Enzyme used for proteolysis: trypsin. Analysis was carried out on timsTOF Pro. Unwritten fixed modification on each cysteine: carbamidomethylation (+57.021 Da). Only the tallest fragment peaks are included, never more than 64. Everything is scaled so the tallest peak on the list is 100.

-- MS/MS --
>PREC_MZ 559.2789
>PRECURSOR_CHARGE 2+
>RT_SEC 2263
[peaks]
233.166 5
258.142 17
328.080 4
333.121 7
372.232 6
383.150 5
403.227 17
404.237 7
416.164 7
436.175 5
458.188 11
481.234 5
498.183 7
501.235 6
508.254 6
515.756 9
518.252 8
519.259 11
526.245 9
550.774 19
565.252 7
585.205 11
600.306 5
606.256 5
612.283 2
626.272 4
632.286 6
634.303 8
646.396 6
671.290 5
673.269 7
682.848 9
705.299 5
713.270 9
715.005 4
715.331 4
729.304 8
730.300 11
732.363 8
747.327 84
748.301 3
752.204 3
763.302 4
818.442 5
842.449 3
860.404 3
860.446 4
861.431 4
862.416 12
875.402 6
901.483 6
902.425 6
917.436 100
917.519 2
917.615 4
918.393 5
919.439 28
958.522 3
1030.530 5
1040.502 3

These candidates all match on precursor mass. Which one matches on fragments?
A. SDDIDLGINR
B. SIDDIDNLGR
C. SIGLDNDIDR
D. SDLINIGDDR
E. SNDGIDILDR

C, sequence SIGLDNDIDR. Matched b and y fragment ions: 2 for A, 3 for B, 10 for C, 2 for D and 4 for E.

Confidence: very high, 99%
Assigned peaks: 403.23 -> y(3); 518.25 -> y(4); 747.33 -> y(6); 860.40 -> y(7); 917.44 -> y(8); 1030.53 -> y(9); 515.76 -> y(9)^2; 258.14 -> b(3); 600.31 -> b(6); 715.33 -> b(7); 501.24 -> y(4)-17; 729.30 -> y(6)-18; 730.30 -> y(6)-17; 550.77 -> p-17^2; 458.19 -> int. LDND